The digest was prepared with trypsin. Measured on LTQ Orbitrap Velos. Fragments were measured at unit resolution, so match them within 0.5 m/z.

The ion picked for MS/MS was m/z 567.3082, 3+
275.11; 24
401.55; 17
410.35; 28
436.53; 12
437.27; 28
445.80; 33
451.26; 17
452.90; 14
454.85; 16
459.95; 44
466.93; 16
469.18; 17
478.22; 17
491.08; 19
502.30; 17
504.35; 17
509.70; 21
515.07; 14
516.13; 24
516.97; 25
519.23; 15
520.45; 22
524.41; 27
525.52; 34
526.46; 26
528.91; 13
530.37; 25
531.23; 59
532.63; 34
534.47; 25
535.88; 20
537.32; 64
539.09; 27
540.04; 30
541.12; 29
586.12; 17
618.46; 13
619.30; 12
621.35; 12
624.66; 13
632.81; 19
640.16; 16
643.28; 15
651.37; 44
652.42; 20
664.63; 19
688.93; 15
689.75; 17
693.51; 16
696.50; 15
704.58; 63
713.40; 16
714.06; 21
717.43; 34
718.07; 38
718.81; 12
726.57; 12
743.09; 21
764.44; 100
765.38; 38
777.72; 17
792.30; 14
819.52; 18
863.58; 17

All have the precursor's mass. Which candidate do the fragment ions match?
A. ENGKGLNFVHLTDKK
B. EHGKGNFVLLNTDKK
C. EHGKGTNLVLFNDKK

C
The counts of b and y ions that match are 4 for A, 10 for B and 13 for C.

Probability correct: 0.99
Explained peaks: y2 = 275.11, y12+++ or b9-H2O++ = 459.95, y4 = 504.35, b10++ = 525.52, y5 = 651.37, y5 13C = 652.42, y12++ = 688.93, b13-H2O++ = 704.58, b13++ = 713.40, y13++ = 717.43, y6 = 764.44, y6 13C = 765.38, y7 = 863.58